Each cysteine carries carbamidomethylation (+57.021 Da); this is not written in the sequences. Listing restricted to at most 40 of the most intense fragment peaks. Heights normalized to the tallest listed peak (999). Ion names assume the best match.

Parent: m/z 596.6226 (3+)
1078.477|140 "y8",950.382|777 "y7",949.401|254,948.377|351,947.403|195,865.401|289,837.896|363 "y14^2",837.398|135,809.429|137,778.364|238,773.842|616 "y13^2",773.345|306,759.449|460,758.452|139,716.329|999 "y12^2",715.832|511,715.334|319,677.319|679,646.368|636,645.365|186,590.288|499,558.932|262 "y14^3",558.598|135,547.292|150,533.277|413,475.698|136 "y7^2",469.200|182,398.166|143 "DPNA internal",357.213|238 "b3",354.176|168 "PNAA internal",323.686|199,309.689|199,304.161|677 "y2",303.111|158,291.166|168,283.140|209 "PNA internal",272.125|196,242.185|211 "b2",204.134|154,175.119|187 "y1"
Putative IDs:
  IKDPNAAKPEDW[Trp->Kynurenin]DER - 0.85
Modified residues: oxidation to kynurenine on W12
Formula: C76H118N22O28
Share of listed intensity explained: 41%
Bonds covered: 7 of 14
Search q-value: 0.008
Protein's organism: Cricetulus griseus

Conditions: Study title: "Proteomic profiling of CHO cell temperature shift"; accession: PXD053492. Sample species: Cricetulus griseus. The sample: strain: CHO-K1 (monoclonal antibody producing); material: cells; medium: SFM-II; treatment: 37 °C (no shift). enzyme=trypsin. Fragmentation was carried out by HCD, with Orbitrap Eclipse as the instrument.